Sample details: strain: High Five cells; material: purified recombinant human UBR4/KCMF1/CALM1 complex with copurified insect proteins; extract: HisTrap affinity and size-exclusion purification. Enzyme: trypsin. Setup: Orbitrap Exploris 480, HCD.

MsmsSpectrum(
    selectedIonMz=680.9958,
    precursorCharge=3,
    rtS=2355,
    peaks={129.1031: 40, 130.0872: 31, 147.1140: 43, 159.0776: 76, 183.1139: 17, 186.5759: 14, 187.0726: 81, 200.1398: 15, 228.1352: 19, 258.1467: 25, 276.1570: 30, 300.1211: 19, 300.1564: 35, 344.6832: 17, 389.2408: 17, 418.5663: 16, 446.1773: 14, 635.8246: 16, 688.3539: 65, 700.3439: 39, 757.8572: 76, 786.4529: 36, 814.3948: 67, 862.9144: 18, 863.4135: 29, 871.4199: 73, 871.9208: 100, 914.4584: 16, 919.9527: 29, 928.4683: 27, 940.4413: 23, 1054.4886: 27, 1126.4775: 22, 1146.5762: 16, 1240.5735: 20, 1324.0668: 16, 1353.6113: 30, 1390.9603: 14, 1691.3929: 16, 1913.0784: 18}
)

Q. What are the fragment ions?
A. 147.1140 y1 +K; 276.1570 y2 +E; 389.2408 y3 +L; 688.3539 y6 +PSD; 344.6832 y6++; 914.4584 y8 +PE; 635.8246 y11++ +ERA; 700.3439 y12++ +E; 757.8572 y13++ +D; 814.3948 y14++ +L; 871.4199 y15++ +N; 187.0726 b2 +DA; 300.1564 b3 +L; 129.1031 y1-H2O; 130.0872 y1-NH3; 258.1467 y2-H2O; 862.9144 y15-NH3++; 159.0776 a2; 200.1398 internal LN-CO; 228.1352 internal LN; 300.1211 internal PSD; 863.4135 y15-NH3++ M+1; 871.9208 y15++ M+1

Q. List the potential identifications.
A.
#1 DALNLDEERAPEPSDLEK: 0.99

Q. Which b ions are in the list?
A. b2 and b3.

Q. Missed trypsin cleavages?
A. 1 found, after R9.